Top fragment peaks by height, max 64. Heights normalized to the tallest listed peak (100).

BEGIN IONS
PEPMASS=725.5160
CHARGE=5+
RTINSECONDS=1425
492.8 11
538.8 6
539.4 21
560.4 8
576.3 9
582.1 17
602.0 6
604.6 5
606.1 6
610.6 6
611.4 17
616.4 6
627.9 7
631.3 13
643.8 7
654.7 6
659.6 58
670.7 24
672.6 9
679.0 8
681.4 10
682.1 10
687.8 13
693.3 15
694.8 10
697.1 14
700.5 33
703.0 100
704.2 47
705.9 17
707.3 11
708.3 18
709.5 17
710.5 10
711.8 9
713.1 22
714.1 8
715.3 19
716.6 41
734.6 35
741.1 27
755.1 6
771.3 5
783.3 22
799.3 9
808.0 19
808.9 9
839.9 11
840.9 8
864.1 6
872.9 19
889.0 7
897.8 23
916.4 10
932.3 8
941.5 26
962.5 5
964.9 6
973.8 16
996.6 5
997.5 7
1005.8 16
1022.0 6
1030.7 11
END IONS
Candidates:
* KIALESEGRPEEQM[Oxidation]ESDNC[Carbamidomethyl]SGGDDDWTHLSSK: 0.99
Mods: oxidation on M14 and carbamidomethylation on C19; Formula: C146H227N43O61S2; Calculated mass: 3622.5424 Da; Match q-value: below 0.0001; Residues whose order the peaks leave open: K1-R9, P10-Q13, E15-N18, G21-K32
What each peak is: 659.6 y12^2; 703.0 y13^2 +S; 1005.8 y18^2; 492.8 b9^2; 734.6 b13^2; 1030.7 b18^2; 808.0 b14^2 or b22^3

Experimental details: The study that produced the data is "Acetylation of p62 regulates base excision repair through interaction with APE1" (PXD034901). Source organism: Homo sapiens. Protease for the digest: trypsin. Instrument and fragmentation method: LTQ Orbitrap Elite, CID. Fragment m/z values are accurate only to about 0.5.